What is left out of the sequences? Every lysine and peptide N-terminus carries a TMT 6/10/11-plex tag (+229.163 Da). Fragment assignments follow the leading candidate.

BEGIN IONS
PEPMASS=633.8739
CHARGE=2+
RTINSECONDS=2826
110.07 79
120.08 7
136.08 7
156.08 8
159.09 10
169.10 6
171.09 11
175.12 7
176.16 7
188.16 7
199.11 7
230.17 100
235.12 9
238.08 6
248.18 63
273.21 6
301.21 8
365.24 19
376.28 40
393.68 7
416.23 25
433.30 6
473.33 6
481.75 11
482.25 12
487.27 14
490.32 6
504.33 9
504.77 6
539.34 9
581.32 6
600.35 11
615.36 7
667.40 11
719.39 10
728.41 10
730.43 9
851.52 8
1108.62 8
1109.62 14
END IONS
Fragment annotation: [(376.28, "y1 +K"), (539.34, "y2 +Y"), (667.40, "y3 +Q"), (851.52, "y5 +AI"), (301.21, "b1 +A"), (416.23, "b2 +D"), (487.27, "b3 +A"), (600.35, "b4 +I"), (728.41, "b5 +Q"), (273.21, "a1"), (136.08, "immonium Y"), (230.17, "cleaved tag")]
First choice: ADAIQYK, probability 0.99
Modifications: only the fixed ones
Chemical formula: C52[13C]8H97N11[15N]2O16
Cleavages seen: 6 of 6
Protein match: Spectrin beta chain (SPTB, A0A3Q2HTV6)
Stretches of unproven order: none

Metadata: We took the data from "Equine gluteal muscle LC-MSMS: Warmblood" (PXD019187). The sample derives from Equus caballus. Sample details: strain: Warmblood; material: gluteus medius muscle; mixed groups: myofibrillar myopathy and control horses in one TMT10 set; extract: RIPA buffer protein extract, tryptic peptides. Proteolysis: trypsin. The peptides were measured on Q Exactive HF.